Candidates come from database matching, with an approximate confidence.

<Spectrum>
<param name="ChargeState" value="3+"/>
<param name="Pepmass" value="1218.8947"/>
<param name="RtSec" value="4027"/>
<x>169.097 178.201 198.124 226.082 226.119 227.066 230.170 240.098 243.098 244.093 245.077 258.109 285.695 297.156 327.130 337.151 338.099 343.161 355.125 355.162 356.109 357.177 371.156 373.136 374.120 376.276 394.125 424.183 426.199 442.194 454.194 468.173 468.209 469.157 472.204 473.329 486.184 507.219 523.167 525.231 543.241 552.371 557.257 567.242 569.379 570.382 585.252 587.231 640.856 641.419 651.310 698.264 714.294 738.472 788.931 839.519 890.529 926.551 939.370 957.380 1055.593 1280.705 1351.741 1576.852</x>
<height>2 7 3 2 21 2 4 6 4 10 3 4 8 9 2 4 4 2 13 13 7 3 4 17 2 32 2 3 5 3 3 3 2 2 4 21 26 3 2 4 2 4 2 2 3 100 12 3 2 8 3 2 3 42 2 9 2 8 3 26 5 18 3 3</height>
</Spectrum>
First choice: [Acetyl]-AEQDVENELLDYDEDEEPQAPQESTPAPPK[TMT6plex]
Estimated confidence: very strong
Modified residues: acetylation on the N-terminus and a TMT 6/10/11-plex tag on K30 | Chemical formula: C153[13C]4H237N36[15N]O63 | Mass error: +1.1 ppm | Matched intensity: 93% | Cleavages seen: 17 of 29 | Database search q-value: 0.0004 | Source protein: ATP-dependent RNA helicase DDX39A (Ddx39a, Q8VDW0) | Position in protein: 2-31 | Stretches of unproven order: A1-E2, N7-E8, L9-E17, P18-Q19, P21-Q22
Annotated peaks: 169.097 internal-AP, 198.124 internal-PQ-28, 226.119 internal-PQ, 227.066 internal-DE-18, 230.170 intact tag, 240.098 internal-EQ-18, 243.098 b(2), 244.093 internal-QD, 245.077 internal-DE, 258.109 internal-EQ, 285.695 y(3)^2, 297.156 internal-PQA, 337.151 internal-EPQ-18, 343.161 a(3), 355.125 internal-EQD-18, 355.162 internal-EPQ, 356.109 internal-EDE-18, 357.177 internal-NEL, 371.156 b(3), 373.136 internal-EQD, 374.120 internal-EDE, 376.276 y(1), 394.125 internal-DYD, 426.199 internal-EPQA, 442.194 internal-PQES, 468.173 b(4)-18, 469.157 b(4)-17, 472.204 internal-EQDV, 473.329 y(2), 486.184 b(4), 523.167 internal-DYDE, 543.241 internal-PQEST, 552.371 y(3)-18, 557.257 a(5), 567.242 b(5)-18, 570.382 y(3), 585.252 b(5), 640.856 y(10)^2, 641.419 y(4), 651.310 internal-PQAPQE, 714.294 b(6), 738.472 y(5), 788.931 y(13)^2, 839.519 y(6), 926.551 y(7), 939.370 b(8)-18, 957.380 b(8), 1055.593 y(8), 1280.705 y(10), 1351.741 y(11), 1576.852 y(13)

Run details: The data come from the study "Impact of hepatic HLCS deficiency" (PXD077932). Origin (species): Mus musculus. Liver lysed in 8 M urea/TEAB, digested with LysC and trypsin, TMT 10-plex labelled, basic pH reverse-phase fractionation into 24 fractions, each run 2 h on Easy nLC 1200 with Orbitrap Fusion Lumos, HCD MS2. Recorded for this sample: run type: fraction series; material: liver; genotype: Hlcs floxed; time: 24 h fasted; tmt mix: eGFP-injected control and iCre-injected Hlcs liver knockout; fraction: 19. The peptides come from proteins digested with trypsin. Peptides were fragmented with HCD and the spectra were recorded on Orbitrap Fusion Lumos.